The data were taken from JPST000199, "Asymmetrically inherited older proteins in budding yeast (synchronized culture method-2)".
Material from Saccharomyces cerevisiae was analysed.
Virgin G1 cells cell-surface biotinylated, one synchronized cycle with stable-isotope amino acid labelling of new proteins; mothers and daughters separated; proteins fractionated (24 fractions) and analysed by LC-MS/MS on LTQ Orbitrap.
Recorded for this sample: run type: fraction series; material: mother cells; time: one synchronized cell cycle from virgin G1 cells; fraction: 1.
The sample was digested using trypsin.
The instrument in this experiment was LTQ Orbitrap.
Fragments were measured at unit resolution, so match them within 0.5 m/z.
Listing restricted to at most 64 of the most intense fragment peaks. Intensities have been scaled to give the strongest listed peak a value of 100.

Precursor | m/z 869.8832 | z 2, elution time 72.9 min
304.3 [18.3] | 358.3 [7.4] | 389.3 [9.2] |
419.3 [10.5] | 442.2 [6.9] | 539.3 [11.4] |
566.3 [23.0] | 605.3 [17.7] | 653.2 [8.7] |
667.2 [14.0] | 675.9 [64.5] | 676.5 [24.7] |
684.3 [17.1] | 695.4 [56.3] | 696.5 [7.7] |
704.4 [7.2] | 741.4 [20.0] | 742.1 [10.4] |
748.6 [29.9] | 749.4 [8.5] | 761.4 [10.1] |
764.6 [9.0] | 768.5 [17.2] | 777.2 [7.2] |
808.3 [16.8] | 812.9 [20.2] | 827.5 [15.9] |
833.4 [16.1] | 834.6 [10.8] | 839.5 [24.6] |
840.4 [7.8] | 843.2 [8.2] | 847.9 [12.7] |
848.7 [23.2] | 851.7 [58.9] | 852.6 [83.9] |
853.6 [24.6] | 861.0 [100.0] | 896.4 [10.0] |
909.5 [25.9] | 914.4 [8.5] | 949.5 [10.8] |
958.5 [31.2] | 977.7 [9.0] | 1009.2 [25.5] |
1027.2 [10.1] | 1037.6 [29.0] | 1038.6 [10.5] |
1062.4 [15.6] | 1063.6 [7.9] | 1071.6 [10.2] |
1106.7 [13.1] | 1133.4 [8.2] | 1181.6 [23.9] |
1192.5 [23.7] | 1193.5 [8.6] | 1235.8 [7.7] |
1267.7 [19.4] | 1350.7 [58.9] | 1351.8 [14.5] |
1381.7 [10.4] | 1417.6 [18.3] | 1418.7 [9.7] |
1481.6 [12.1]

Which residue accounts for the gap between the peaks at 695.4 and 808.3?
The step is 112.9; leucine or isoleucine (L/I) has residue mass 113.1 and matches it.

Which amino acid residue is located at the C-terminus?
That is arginine (R).

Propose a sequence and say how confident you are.
QEMPTDQTIEFDER
Confidence in the match: 99%
Also possible: none found

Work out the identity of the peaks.
- y_2, 304.3
- y_3, 419.3
- y_4, 566.3
- y_5, 695.4
- y_6, 808.3
- y_7, 909.5
- y_8, 1037.6
- y_11, 1350.7
- y_11²⁺, 675.9
- y_12, 1481.6
- y_12²⁺, 741.4
- b_3, 389.3
- y_10-H2O, 1235.8
- b_6-H2O, 684.3
- b_8-NH3, 914.4
- b_12-H2O, 1417.6
- prec-H2O²⁺, 861.0
- y_5 isotope, 696.5
- y_8 isotope, 1038.6
- y_11 isotope, 1351.8

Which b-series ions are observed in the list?
b3.